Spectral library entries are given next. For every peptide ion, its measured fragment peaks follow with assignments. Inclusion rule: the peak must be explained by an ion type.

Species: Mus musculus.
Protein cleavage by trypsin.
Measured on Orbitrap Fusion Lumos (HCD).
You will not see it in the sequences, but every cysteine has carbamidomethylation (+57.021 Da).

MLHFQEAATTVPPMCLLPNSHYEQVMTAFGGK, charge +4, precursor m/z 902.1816
261.157 / 22 [y3]
382.193 / 21 [b3]
389.135 / 11 [internal-PMC]
408.226 / 24 [y4]
479.265 / 15 [y5]
529.264 / 12 [b4]
580.314 / 14 [y6]
599.272 / 17 [internal-PPMCL]
657.320 / 17 [b5]
711.352 / 20 [y7]
712.355 / 42 [b13²⁺]
786.365 / 22 [b6]
793.046 / 47 [y21³⁺]
793.381 / 100 [y8-NH3]
833.396 / 14 [y15²⁺]
857.401 / 39 [b7]
928.438 / 43 [b8]
938.472 / 11 [y9]
1010.486 / 13 [b18-H2O²⁺]
1011.479 / 24 [b9-H2O]
1029.491 / 11 [b9]
1067.517 / 16 [y10]
1068.513 / 18 [y10 isotope]
1112.525 / 25 [b10-H2O]
1189.048 / 31 [y21²⁺]
1211.585 / 23 [b11-H2O]
1230.585 / 25 [y11]
1665.760 / 28 [y15]
ID confidence: confident

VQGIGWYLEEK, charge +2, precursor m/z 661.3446
129.102 / 6 [y1-H2O]
136.075 / 4 [Imm-Y]
147.113 / 8 [y1]
159.092 / 8 [Imm-W]
186.087 / 7 [internal-QG]
200.139 / 5 [a2]
211.108 / 24 [b2-NH3]
228.135 / 42 [b2]
244.108 / 11 [internal-GW]
258.145 / 9 [y2-H2O]
268.130 / 4 [b3-NH3]
276.156 / 13 [y2]
277.155 / 4 [internal-YL]
285.157 / 39 [b3]
299.173 / 4 [internal-QGI]
387.189 / 16 [y3-H2O]
405.199 / 14 [y3]
407.174 / 15 [internal-GWY]
518.284 / 27 [y4]
520.258 / 7 [internal-IGWY]
602.806 / 20 [y10-H2O²⁺]
681.348 / 35 [y5]
867.424 / 14 [y6]
924.447 / 67 [y7]
1037.531 / 11 [y8]
1094.552 / 100 [y9]
1205.583 / 18 [y10-NH3]
ID confidence: confident

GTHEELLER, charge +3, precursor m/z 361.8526
141.065 / 9 [b2-H2O]
158.092 / 17 [y1-NH3]
175.119 / 100 [y1]
286.150 / 12 [y2-H2O]
287.136 / 13 [y2-NH3]
296.136 / 23 [b3]
304.161 / 76 [y2]
397.180 / 8 [a4]
417.245 / 83 [y3]
425.178 / 30 [b4]
530.325 / 9 [y4]
554.219 / 29 [b5]
ID confidence: confident